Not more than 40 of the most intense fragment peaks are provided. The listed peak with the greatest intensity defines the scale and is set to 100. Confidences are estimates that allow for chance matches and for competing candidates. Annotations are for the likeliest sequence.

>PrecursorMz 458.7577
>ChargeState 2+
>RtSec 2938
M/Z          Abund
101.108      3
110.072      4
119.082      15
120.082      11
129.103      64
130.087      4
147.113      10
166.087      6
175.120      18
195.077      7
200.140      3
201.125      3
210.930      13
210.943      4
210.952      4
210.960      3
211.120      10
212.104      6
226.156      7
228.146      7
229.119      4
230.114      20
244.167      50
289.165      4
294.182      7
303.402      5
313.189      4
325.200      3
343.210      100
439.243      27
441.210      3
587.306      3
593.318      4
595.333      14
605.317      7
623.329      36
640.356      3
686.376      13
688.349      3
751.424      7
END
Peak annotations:
- immonium K, 101.108
- immonium F, 120.082
- y1+, 166.087
- b2-NH3+, 211.120
- b2+, 228.146
- y2+, 294.182
- internal PSK, 313.189
- b3+, 325.200
- b4+, 439.243
- a6+, 595.333
- b6-H2O+, 605.317
- b6+, 623.329
- b7+, 751.424
Possible sequences:
* ARPNPSKF | very high
Mods: none | Molecular formula: C41H65N13O11 | Monoisotopic mass: 915.4926 Da | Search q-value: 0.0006 | Organism: Drosophila melanogaster | Observed mass: 915.501 Da

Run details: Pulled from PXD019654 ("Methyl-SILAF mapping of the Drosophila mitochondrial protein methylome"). The sample material stems from Drosophila melanogaster. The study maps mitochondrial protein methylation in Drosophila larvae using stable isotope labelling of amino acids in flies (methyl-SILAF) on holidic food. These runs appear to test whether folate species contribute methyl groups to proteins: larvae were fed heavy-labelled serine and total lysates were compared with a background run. Enzyme used for proteolysis: trypsin. Fragmentation was carried out by HCD.